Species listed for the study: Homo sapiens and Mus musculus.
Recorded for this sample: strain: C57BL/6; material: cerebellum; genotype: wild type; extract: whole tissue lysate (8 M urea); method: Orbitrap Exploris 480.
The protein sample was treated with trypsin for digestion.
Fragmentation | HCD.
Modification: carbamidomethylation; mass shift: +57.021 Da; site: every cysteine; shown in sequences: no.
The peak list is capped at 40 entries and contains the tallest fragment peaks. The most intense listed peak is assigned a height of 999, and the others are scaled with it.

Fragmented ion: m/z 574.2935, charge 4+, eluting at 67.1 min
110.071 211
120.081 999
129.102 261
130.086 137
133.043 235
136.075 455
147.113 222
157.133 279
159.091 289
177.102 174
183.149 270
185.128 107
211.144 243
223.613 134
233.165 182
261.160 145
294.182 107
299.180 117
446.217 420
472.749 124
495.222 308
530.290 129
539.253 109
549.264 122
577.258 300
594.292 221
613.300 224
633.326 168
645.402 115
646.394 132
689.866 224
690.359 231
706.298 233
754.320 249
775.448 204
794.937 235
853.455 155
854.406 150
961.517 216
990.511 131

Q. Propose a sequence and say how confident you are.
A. RAAM(ox)MEPLIGFAHGQINFFK, 98%

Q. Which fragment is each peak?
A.
120.08,imm F
446.22,b4
577.26,b5
183.15,internal PL-CO
129.10,y1-H2O
211.14,internal PL
794.94,y14++
706.30,b6
689.87,y12++
147.11,y1
110.07,imm H
633.33,y11++
853.46,y7
130.09,y1-NH3
223.61,b4++
990.51,y8
530.29,y14+++
549.26,a5
299.18,b3
294.18,y2